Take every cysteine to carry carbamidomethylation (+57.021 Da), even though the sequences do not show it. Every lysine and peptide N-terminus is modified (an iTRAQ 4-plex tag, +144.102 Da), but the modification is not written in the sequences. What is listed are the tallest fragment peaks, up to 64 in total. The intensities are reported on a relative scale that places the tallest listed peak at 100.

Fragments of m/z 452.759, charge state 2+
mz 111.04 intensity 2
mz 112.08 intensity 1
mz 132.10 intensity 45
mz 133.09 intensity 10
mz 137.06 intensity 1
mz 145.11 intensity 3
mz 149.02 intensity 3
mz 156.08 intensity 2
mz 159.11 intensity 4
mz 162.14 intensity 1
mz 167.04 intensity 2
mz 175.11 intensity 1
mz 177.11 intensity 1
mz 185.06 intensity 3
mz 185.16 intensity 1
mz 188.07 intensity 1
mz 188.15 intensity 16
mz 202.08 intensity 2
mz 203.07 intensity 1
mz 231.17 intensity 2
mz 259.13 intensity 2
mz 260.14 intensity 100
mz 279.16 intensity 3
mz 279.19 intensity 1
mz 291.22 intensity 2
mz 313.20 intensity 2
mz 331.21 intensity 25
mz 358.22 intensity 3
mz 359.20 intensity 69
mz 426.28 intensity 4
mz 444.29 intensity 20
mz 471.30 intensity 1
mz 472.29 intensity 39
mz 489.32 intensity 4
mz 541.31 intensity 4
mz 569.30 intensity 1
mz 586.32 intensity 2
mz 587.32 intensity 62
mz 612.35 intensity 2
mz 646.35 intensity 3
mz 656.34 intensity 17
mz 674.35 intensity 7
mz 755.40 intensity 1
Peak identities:
y(1) +L 132.10
y(2) +V 231.17
b(1) +D 260.14
b(2) +V 359.20
b(3) +L 472.29
b(4) +D 587.32
b(5) +S 674.35
b(4)-H2O 569.30
b(5)-H2O 656.34
b(6)-H2O 755.40
a(2) 331.21
a(3) 444.29
a(5) 646.35
internal-DS-H2O 185.06
internal-DS 203.07
tag ion 145.11
Proposed peptide: DVLDSVL (0.99)
PTMs: only the fixed ones | Share of listed intensity explained: 84% | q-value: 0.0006 | Protein match: Dermcidin (DCD, P81605) | Position in protein: 104-110 | Neutral mass: 903.503 Da | Order taken from the database: none

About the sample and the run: Taxonomy: Homo sapiens. iTRAQ 4-plex labelled peptides from HCT116 clones, SCX fractionation, reversed-phase LC-MS/MS on LTQ Orbitrap Velos with HCD (and CID) fragmentation. Recorded for this sample: strain: HCT116; material: cells; health: colorectal cancer; itraq mix: metastatic clone (116, 117) vs non-metastatic parent clone (114, 115). The protease here was trypsin. Instrument used: LTQ Orbitrap Velos.